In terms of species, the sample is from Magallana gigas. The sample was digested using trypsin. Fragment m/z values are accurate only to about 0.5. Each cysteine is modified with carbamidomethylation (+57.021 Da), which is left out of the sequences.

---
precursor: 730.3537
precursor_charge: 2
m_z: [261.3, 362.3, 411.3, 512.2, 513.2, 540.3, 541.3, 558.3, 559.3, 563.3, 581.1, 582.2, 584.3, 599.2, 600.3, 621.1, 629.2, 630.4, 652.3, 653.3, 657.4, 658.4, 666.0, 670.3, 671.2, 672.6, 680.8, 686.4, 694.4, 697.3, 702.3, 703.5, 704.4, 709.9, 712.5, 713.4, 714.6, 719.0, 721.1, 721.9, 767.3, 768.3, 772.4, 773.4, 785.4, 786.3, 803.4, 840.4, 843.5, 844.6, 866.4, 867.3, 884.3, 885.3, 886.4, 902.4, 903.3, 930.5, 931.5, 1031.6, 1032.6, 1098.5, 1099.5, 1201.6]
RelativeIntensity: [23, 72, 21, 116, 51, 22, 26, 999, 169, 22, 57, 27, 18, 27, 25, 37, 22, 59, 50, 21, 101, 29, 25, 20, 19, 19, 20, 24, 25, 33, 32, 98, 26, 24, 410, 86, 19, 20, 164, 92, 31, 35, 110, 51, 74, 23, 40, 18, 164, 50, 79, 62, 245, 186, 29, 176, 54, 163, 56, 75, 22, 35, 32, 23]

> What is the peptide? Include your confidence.
EAGGNTSADVPVTNK, probability 99%

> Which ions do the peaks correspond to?
y3 362.3, b5-H2O 411.3, b6-H2O 512.2, y5-H2O 540.3, y5-NH3 541.3, y5 558.3, y5+i 559.3, b7-H2O 599.2, y13²⁺ 630.4, y6 657.4, y6+i 658.4, y14²⁺ 666.0, b8-H2O 670.3, precursor-H2O²⁺ 721.1, y7 772.4, y7+i 773.4, b9-H2O 785.4, b9 803.4, y8 843.5, y8+i 844.6, b10-H2O 884.3, b10 902.4, b10+i 903.3, y9 930.5, y9+i 931.5, y10 1031.6, y10+i 1032.6, b12 1098.5

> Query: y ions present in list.
y3, y5, y6, y7, y8, y9, y10, y13 and y14.